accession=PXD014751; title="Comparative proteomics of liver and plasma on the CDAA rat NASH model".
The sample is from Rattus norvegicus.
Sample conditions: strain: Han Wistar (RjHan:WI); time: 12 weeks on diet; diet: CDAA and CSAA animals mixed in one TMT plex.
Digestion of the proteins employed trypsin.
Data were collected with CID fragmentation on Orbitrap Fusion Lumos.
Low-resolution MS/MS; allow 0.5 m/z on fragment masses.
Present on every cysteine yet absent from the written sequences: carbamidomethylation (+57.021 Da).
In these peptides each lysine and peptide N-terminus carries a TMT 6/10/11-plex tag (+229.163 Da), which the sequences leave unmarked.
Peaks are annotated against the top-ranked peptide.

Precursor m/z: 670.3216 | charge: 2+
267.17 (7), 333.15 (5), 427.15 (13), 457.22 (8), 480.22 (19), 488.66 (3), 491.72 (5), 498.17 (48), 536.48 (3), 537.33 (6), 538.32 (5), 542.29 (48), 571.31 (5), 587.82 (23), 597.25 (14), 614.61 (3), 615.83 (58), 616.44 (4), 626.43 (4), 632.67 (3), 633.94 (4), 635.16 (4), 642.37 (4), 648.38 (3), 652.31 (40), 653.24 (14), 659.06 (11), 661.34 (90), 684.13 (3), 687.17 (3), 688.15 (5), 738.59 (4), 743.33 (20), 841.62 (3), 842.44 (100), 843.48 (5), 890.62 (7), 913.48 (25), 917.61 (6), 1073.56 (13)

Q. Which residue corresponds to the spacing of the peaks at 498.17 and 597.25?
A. A residue mass of 99.07, that of valine (V), matches the observed gap of 99.08.

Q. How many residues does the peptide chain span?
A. Length: 10 residues.

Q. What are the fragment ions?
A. 842.44 [b6], 661.34 [p-H2O 2+], 498.17 [y4], 913.48 [b7], 743.33 [b5], 480.22 [y4-H2O], 597.25 [y5], 1073.56 [b8], 427.15 [y3], 267.17 [y2], 571.31 [b3], 843.48 [b6 isotope]

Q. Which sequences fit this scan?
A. EDPTAVACTF
Confidence in the match: high, 99%

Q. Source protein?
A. Coatomer subunit gamma-1 (Copg1, Q4AEF8), residues 715 to 724.